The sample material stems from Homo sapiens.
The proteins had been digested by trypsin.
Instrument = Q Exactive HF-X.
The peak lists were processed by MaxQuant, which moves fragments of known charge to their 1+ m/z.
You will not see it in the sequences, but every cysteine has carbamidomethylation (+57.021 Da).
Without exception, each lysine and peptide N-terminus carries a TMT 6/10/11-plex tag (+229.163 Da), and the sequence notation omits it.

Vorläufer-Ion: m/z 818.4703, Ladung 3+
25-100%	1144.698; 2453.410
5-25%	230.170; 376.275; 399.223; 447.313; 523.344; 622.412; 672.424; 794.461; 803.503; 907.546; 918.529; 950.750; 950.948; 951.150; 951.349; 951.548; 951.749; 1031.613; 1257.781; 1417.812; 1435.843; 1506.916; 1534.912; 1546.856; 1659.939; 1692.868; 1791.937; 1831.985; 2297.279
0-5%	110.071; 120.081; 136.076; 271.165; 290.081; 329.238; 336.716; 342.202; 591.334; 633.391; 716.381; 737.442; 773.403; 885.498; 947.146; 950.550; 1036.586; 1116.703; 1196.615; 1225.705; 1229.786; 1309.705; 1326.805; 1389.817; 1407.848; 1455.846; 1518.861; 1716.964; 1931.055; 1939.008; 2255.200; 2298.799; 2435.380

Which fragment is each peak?
376.275 y1 +K; 523.344 y2 +F; 622.412 y3 +V; 737.442 y4 +D; 794.461 y5 +G; 907.546 y6 +I; 1036.586 y7 +E; 1196.615 y8 +C; 1309.705 y9 +I; 803.503 b3 +TKD; 918.529 b4 +D; 1031.613 b5 +I; 1144.698 b6 +I; 1257.781 b7 +I; 1417.812 b8 +C; 1546.856 b9 +E; 1659.939 b10 +I; 1716.964 b11 +G; 1831.985 b12 +D; 1931.055 b13 +V; 1116.703 a6; 1229.786 a7; 1389.817 a8; 1518.861 a9; 290.081 internal-CE; 342.202 internal-DII; 120.081 immonium F; 230.170 tag ion

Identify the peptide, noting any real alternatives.
TKDDIIICEIGDVFK
Match probability: 99%

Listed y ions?
y1, y2, y3, y4, y5, y6, y7, y8 and y9.

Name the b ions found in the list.
b3, b4, b5, b6, b7, b8, b9, b10, b11, b12 and b13.